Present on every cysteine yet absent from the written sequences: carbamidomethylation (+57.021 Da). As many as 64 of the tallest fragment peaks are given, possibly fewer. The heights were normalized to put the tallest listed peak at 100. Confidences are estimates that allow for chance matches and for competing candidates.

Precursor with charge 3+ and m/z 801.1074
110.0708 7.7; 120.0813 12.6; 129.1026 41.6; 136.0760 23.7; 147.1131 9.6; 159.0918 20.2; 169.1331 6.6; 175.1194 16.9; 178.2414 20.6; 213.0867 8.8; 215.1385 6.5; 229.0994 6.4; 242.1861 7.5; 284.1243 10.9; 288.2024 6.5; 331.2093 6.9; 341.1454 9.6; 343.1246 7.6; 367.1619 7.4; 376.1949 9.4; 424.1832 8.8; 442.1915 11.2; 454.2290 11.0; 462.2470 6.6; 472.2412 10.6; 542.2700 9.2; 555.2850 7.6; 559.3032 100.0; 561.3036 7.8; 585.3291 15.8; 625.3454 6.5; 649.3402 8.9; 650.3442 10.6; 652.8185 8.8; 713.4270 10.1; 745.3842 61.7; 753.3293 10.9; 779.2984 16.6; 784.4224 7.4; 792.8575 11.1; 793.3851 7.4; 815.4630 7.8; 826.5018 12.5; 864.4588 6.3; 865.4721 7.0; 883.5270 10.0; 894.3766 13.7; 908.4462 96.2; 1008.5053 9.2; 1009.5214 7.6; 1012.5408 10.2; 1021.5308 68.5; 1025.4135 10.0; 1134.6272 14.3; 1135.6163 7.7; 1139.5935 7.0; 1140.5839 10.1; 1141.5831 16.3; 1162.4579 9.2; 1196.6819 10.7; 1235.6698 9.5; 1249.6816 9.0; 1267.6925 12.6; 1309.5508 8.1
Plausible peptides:
1. IKPSTSVIGPGETIIYWPMVGR | 0.99
PTMs: none
Error: +5.3 ppm
Share of listed intensity explained: 56%
Backbone bonds with an ion: 13 of 21
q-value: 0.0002
Matched peaks: {"136.0760": "imm. Y", "159.0918": "imm. W", "175.1194": "y_1", "215.1385": "int TI", "229.0994": "int PM", "242.1861": "b_2", "284.1243": "int PGE", "331.2093": "y_3", "341.1454": "int GPGE", "462.2470": "y_4", "472.2412": "int PSTSV", "559.3032": "y_5", "585.3291": "int PSTSVI", "625.3454": "b_13-H2O^2", "713.4270": "b_7", "745.3842": "y_6", "826.5018": "b_8", "883.5270": "b_9", "908.4462": "y_7", "1021.5308": "y_8", "1135.6163": "y_21-H2O^2", "1235.6698": "y_10", "1249.6816": "b_13-H2O", "1267.6925": "b_13"}

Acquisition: The sample was prepared from Moorella thermoacetica ATCC 39073. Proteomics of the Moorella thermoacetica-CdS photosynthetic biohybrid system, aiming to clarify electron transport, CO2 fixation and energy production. Cleavage enzyme: trypsin. Recorded with HCD fragmentation (instrument: Orbitrap Fusion Lumos).